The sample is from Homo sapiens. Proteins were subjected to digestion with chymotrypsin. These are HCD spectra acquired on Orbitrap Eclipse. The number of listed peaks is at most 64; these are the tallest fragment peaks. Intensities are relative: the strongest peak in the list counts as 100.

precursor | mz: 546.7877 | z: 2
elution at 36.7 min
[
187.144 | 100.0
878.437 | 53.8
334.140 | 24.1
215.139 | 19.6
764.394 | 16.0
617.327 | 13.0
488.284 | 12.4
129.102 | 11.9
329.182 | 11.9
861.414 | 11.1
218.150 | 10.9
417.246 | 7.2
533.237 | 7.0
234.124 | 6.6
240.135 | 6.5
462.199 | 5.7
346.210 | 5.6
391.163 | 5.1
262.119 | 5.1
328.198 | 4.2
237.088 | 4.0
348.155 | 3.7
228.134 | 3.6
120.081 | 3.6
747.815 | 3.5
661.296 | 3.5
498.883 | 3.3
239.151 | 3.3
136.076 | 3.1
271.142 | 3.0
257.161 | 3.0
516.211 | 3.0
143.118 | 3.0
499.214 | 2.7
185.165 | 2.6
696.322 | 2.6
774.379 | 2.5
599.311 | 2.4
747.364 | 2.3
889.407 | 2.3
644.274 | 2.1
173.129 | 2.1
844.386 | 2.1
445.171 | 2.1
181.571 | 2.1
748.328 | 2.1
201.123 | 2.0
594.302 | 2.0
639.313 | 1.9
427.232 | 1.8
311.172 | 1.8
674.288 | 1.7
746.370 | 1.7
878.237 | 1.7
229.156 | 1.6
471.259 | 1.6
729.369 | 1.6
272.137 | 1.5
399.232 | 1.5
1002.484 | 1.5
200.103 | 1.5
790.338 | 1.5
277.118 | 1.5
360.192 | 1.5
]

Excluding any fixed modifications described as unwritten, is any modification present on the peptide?
No, none to report.

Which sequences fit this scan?
TLNFEAAQKA
How sure: 0.99
Other candidates: nothing close

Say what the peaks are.
120.081 is imm(F), 187.144 is a2, 200.103 is int(AQ), 201.123 is y2-17, 215.139 is b2, 218.150 is y2, 228.134 is int(LN), 234.124 is int(NF-28), 257.161 is int(QK), 262.119 is int(NF), 271.142 is int(AAQ), 277.118 is int(FE), 311.172 is b3-18, 328.198 is y3-18, 329.182 is b3, 346.210 is y3, 348.155 is int(FEA), 391.163 is int(NFE), 399.232 is y4-18, 417.246 is y4, 462.199 is int(NFEA), 471.259 is y5-17, 488.284 is y5, 599.311 is y6-18, 617.327 is y6, 747.364 is b7, 764.394 is y7, 861.414 is y8-17, 878.437 is y8

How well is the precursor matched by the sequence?
The m/z should be 546.7878 in theory, so the error is -0.3 ppm.